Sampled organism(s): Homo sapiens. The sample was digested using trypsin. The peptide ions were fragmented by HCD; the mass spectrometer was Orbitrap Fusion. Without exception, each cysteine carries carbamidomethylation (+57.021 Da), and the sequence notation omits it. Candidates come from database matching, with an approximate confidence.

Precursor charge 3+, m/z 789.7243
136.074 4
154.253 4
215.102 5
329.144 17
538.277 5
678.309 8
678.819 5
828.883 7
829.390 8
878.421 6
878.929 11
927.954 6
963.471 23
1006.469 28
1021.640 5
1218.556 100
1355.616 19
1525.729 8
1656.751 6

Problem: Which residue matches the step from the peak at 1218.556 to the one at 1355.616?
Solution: gap=137.060; residue=histidine (H); residue mass=137.059

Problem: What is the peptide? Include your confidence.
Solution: VDNLAVVMGLHPDYFTSFWR [99%]

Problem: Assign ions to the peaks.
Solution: immonium Y (136.074), b2 (215.102), b3 (329.144), y10(2+) (678.309), y13(2+) (828.883), y13(2+) isotope (829.390), y14(2+) (878.421), y14(2+) isotope (878.929), y15(2+) (927.954), y16(2+) (963.471), y7 (1006.469), y9 (1218.556), y10 (1355.616), y12 (1525.729), y13 (1656.751)

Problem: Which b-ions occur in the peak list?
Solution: b2 and b3.